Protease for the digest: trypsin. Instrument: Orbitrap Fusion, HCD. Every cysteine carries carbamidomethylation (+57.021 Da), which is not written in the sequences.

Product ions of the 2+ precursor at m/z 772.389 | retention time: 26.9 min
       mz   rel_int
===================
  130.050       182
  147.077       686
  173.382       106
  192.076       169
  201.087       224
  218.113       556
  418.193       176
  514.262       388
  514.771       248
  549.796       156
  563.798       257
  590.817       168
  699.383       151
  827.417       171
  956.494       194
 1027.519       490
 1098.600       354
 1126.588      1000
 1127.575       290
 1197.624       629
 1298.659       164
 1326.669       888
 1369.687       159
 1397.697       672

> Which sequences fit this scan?
ATGEALRQEAVAEAQ
How sure: 99%

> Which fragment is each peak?
y1 at 147.08, y2 at 218.11, y4 at 418.19, b7 at 699.38, b10 at 1027.52, b10++ at 514.26, b11 at 1126.59, b11++ at 563.80, b12 at 1197.62, b13 at 1326.67, b14 at 1397.70, y1-NH3 at 130.05, y2-NH3 at 201.09